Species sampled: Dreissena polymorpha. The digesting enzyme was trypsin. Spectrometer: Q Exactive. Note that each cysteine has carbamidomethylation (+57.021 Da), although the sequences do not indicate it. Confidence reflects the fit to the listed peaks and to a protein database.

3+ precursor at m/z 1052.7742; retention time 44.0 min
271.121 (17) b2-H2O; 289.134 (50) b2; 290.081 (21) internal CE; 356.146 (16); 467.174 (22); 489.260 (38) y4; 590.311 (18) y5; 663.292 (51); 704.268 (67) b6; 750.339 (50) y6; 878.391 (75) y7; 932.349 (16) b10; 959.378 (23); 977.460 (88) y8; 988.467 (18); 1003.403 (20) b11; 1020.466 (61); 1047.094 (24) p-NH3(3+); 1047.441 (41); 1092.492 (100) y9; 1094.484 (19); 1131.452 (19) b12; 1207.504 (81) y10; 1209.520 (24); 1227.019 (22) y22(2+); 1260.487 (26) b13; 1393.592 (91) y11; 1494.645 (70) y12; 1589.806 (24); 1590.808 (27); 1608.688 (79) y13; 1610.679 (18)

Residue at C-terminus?
That is arginine (R).

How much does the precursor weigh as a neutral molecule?
Using (m/z − 1.00728) × 3, the mass is 3155.301 Da.

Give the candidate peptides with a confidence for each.
KCEGNDGGGGAQECKNTWDDVQCTGWAR
Probability: 99%

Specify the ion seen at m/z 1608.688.
That peak, m/z 1608.688, is y13: the last 13 residues (NTWDDVQCTGWAR), charge 1+.